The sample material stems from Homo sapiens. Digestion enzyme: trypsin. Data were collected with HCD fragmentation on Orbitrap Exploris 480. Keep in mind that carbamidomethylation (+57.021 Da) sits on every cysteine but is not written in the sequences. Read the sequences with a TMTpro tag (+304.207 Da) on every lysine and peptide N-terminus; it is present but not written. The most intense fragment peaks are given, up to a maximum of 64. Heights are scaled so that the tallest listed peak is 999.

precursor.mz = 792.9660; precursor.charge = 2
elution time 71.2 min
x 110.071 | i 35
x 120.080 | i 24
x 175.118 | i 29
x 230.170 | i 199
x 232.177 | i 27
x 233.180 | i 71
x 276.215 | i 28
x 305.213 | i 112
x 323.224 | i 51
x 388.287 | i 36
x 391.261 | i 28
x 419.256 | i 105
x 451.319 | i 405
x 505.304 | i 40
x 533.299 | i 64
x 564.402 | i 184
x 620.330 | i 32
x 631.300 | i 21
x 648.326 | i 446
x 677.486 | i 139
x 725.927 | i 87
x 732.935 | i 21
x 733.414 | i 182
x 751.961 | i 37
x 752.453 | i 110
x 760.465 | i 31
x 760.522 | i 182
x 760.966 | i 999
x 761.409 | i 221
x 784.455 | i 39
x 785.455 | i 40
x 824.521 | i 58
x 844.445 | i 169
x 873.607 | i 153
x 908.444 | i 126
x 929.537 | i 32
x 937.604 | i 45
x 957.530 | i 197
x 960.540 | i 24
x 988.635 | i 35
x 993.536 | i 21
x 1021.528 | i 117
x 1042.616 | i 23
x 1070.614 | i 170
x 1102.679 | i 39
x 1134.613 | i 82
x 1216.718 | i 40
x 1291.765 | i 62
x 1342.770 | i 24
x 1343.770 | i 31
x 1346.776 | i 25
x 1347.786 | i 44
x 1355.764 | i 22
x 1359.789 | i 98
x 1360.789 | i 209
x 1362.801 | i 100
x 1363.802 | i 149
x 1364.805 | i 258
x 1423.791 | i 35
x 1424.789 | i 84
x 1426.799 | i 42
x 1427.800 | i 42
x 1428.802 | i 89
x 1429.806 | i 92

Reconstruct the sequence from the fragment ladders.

Precursor record: m/z 792.9660 | charge 2+ | neutral mass 1583.917 Da.

y ions, from the C-terminus, starting at water plus a proton (19.018):
y1 451.319: +432.301 = K(+304.21)
y2 564.402: +113.083 = L/I
y3 677.486: +113.084 = L/I
y4 824.521: +147.035 = M(+15.99)
y5 937.604: +113.083 = L/I
Subtract the last y ion from the whole peptide (MH+): 647.32 = a stretch of undetermined residues

b ions, from the N-terminus, starting at a proton (1.007):
b1 419.256: +418.249 = N with the terminal +304.21
b2 533.299: +114.043 = N
b3 648.326: +115.027 = D
b4 761.409: +113.083 = L/I
b5 908.444: +147.035 = M(+15.99)
b6 1021.528: +113.084 = L/I
b7 1134.613: +113.085 = L/I
Subtracting water and the last b ion from MH+: 432.30 = K(+304.21)

With a calculated mass of 1583.920 Da, NNDIM(+15.99)LIK is the matched peptide. The masses do not tell L from I, so that choice is not read from the ladders.

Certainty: 99%
Explained peaks:
305.213	intact tag
391.261	a1
419.256	b1
451.319	y1
505.304	a2
533.299	b2
564.402	y2
620.330	a3
631.300	b3-NH3
648.326	b3
677.486	y3
733.414	a4
760.522	y4-CH4SO
760.966	p-CH4SO++
761.409	b4
784.455	p-NH3++
824.521	y4
844.445	b5-CH4SO
873.607	y5-CH4SO
908.444	b5
937.604	y5
957.530	b6-CH4SO
988.635	y6-CH4SO
993.536	a6
1021.528	b6
1070.614	b7-CH4SO
1102.679	y7-CH4SO
1134.613	b7